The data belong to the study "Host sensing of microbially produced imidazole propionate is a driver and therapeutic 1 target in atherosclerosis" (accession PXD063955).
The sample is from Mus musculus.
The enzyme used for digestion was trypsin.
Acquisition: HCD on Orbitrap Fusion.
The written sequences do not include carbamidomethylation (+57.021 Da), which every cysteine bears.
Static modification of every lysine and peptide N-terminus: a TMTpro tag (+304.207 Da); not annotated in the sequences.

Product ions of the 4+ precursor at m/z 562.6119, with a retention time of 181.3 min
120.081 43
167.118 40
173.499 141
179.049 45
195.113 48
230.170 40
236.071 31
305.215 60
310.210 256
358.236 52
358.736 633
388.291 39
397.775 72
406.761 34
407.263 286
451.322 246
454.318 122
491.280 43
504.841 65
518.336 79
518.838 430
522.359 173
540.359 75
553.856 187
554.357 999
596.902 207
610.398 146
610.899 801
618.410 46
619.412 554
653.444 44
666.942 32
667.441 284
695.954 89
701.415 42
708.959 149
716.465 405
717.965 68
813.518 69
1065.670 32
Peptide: GKLEAIITPPPAK
Confidence: 99%
Not ruled out: none
Formula: C86[13C]21H182N18[15N]6O26 | Precursor error: +0.1 ppm | Intensity explained: 79% | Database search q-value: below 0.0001 | From protein: Core histone macro-H2A.1 (Macroh2a1, Q9QZQ8) | Protein positions: 122-134 | Taxon: Mus musculus | Observed mass: 2246.418 Da
Annotation:
451.322	y1
522.359	y2
619.412	y3
310.210	y3(2+)
716.465	y4
358.736	y4(2+)
813.518	y5
407.263	y5(2+)
397.775	b2(2+)
454.318	b3(2+)
518.838	b4(2+)
554.357	b5(2+)
610.899	b6(2+)
667.441	b7(2+)
717.965	b8(2+)
708.959	b8-H2O(2+)
167.118	int. PP-CO
195.113	int. PP
305.215	whole tag